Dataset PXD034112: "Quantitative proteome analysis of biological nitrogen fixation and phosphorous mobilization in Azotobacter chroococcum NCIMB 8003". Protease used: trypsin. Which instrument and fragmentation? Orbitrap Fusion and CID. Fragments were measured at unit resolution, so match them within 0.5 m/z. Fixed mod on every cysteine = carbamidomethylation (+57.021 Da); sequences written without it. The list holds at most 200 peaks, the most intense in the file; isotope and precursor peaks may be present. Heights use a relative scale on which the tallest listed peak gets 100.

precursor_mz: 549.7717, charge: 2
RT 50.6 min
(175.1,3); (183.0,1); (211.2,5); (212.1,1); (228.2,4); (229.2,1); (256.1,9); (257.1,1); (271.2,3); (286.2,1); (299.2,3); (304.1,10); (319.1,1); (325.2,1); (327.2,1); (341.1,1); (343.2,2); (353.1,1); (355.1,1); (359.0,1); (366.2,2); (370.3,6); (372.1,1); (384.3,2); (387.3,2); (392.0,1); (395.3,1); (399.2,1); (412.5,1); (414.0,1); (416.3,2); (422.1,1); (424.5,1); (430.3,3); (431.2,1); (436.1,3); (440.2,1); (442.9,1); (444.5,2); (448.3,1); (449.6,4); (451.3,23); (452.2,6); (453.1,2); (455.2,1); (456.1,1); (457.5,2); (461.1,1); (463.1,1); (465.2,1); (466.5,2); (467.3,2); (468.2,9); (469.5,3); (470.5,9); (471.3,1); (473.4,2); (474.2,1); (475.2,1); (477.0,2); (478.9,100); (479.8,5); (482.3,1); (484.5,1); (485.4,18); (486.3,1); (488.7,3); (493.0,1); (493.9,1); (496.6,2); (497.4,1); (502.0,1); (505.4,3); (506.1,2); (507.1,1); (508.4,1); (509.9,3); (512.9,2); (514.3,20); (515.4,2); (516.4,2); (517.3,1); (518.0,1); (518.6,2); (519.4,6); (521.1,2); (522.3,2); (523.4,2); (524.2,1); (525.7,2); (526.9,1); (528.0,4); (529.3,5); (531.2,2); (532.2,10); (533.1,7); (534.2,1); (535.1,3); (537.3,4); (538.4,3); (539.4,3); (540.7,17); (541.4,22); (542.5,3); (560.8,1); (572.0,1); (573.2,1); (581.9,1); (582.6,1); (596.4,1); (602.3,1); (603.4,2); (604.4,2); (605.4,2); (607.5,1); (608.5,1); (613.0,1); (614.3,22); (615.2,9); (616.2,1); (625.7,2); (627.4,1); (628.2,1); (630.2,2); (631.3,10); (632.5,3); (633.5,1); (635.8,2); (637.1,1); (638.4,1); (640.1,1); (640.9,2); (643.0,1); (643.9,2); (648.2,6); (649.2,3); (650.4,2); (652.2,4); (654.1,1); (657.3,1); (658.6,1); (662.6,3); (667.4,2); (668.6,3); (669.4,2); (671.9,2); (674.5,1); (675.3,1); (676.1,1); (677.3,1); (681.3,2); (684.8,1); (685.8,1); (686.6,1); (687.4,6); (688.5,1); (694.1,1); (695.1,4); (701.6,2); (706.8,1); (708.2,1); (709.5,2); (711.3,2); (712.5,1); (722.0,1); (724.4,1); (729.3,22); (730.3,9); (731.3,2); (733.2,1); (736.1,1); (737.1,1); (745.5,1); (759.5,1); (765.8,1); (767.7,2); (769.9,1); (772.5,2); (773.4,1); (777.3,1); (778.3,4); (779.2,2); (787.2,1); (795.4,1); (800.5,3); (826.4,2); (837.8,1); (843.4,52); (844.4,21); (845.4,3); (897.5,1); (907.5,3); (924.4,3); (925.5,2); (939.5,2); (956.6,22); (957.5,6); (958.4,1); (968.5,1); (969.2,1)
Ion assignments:
| m/z | ion |
|---|---|
| 175.1 | y1 |
| 228.2 | a3 |
| 256.1 | b3 |
| 304.1 | y2 |
| 370.3 | b4 |
| 451.3 | y3 |
| 452.2 | y3 13C |
| 468.2 | b5-NH3 |
| 478.9 | y7(2+) |
| 514.3 | y8(2+) |
| 540.7 | parent-H2O(2+) |
| 614.3 | y4 |
| 615.2 | y4 13C |
| 631.3 | b6-NH3 |
| 729.3 | y5 |
| 730.3 | y5 13C |
| 778.3 | b7-NH3 |
| 779.2 | b7-NH3 13C |
| 843.4 | y6 |
| 844.4 | y6 13C |
| 907.5 | b8-NH3 |
| 924.4 | b8 |
| 925.5 | b8 13C |
| 956.6 | y7 |
| 957.5 | y7 13C |
Proposed sequence: AALNDYFER, 0.99
Modifications: none | Chemical formula: C49H71N13O16 | Monoisotopic mass: 1097.5142 Da | Stretches of unproven order: none